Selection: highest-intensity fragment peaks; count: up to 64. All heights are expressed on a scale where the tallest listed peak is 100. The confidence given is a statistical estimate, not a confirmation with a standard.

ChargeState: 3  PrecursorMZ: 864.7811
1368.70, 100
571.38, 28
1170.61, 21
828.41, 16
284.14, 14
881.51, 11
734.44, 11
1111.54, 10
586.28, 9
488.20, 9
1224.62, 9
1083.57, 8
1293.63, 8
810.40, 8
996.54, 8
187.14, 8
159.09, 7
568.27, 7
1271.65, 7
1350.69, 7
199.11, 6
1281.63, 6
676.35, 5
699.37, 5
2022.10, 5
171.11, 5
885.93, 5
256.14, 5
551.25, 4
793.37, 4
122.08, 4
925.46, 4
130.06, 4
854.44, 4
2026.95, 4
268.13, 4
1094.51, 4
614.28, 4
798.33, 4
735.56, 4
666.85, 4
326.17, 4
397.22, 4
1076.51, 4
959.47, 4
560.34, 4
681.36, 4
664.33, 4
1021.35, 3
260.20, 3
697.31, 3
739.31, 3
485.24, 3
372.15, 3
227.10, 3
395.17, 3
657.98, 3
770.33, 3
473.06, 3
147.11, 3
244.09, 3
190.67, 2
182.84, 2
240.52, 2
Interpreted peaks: 147.11 y1 +K | 260.20 y2 +L | 187.14 y3 2+ +L | 571.38 y5 +PT | 734.44 y6 +Y | 881.51 y7 +F | 996.54 y8 +D | 1083.57 y9 +S | 1170.61 y10 +S | 1271.65 y11 +T | 1368.70 y12 +P | 586.28 b6 | 699.37 b7 +I | 828.41 b8 +E | 925.46 b9 +P | 1111.54 b10 +W | 1224.62 b11 +I | 1350.69 y12-H2O | 568.27 b6-H2O | 681.36 b7-H2O | 810.40 b8-H2O | 1094.51 b10-NH3 | 171.11 int(PT-CO) | 199.11 int(PT) | 227.10 int(EP) | 244.09 int(NE) | 256.14 int(PW-CO) | 284.14 int(PW) | 372.15 int(NEGA) | 397.22 int(PWI) | 488.20 int(PTSSD) | 159.09 Imm-W
Interpretation: TLNEGAIEPWIPTSSDFYPTLLK
Probability correct: 0.99
PTMs: none | Formula: C121H182N26O37 | Calculated monoisotopic mass: 2591.3159 Da | Matched intensity: 74% | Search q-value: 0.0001 | Source protein: UvrABC system protein A (uvrA, P63382) | Location: 300-322 | Taxon: Staphylococcus aureus | Order not fixed by the main ion series: T1-A6, P19-T20

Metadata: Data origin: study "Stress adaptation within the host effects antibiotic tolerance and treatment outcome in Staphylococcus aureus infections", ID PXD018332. The sample was taken from Staphylococcus aureus. Enzyme: trypsin. The data come from Q Exactive.